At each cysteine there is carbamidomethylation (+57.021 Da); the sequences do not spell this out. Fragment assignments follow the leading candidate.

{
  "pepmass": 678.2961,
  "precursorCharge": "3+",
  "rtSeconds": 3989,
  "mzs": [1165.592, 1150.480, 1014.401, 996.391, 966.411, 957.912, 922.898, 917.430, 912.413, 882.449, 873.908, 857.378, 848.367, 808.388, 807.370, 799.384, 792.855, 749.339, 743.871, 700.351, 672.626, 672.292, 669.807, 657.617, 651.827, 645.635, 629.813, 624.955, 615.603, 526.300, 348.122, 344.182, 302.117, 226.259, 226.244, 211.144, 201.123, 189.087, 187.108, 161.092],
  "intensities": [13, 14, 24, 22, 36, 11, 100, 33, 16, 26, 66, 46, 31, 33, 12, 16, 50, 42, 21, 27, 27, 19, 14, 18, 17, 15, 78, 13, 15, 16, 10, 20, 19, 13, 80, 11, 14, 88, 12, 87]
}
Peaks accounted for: 922.898 = y15^2; 189.087 = b2; 161.092 = a2; 873.908 = y15-H3PO4^2; 792.855 = y13^2; 857.378 = y14^2; 749.339 = y12^2; 966.411 = y16^2; 808.388 = y14-H3PO4^2; 917.430 = y16-H3PO4^2; 848.367 = y14-H2O^2; 672.626 = precursor-H2O^3 M+1; 700.351 = y12-H3PO4^2; 743.871 = y13-H3PO4^2; 302.117 = b3-H2O; 672.292 = precursor-H2O^3; 651.827 = y11-H3PO4^2; 526.300 = y4; 615.603 = y15^3; 645.635 = precursor-H3PO4^3; 1150.480 = y9; 1165.592 = y10-H3PO4; 348.122 = int(SME)
Interpretation: TSMESPHLS[Phospho]DLNDEHIK
Reliability: 0.99
Other candidates: none close
Elemental formula: C81H130N23O34PS; Bonds covered: 7 of 16; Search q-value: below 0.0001; Measured neutral mass: 2031.866 Da; Order not fixed by the main ion series: P6-L8, S9-D13, E14-K17

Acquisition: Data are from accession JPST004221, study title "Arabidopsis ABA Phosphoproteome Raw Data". The sample was taken from Arabidopsis thaliana. Experimental condition: strain: Col-0; genotype: wild type; material: root; treatment: abscisic acid (ABA); dose: 50 µM; time: 0 min; extract: phosphopeptide enrichment (HAMMOC). The protease used was trypsin. Setup: Q Exactive, HCD.